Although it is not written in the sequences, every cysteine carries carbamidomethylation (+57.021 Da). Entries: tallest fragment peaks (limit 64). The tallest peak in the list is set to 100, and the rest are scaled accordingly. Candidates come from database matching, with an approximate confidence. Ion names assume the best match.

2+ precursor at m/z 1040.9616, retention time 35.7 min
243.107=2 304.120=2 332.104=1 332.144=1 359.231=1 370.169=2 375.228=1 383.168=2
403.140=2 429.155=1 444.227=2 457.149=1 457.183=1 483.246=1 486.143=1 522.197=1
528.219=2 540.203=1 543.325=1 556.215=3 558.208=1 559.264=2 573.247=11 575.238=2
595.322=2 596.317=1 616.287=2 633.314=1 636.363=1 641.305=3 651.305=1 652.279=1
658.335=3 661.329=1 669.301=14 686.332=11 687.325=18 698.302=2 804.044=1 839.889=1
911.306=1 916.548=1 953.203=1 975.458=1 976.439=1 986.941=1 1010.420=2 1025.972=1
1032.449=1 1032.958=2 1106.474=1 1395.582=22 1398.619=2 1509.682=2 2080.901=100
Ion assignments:
  243.107 b3
  332.104 internal-NGC
  403.140 b4
  444.227 internal-CAVI
  457.149 b5-NH3
  556.215 b6-NH3
  573.247 b6
  658.335 a7
  669.301 b7-NH3
  686.332 b7
  698.302 y12++
  839.889 y15++
  1032.449 p-NH3++
  1032.958 p-NH3++ 13C
  1106.474 b10
  1395.582 y12
  2080.901 p
Shortlist: {"ANGCAVIPCYEDEAGDLAR": "probable, 90%"}
PTMs: only the fixed ones; Chemical formula: C85H133N25O32S2; Theoretical neutral mass: 2079.8990 Da; Precursor error: +4.6 ppm; Explained intensity: 71%; Backbone bonds with an ion: 5 of 18; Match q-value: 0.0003; Order not fixed by the main ion series: A1-G3, A5-V6, P8-Y10, E11-R19

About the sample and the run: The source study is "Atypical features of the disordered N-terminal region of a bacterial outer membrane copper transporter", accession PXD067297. The sample originates from Caulobacter vibrioides NA1000. Recorded for this sample: strain: NA1000; medium: PYE. The sample was digested using trypsin. Mass spectrometer: timsTOF Pro.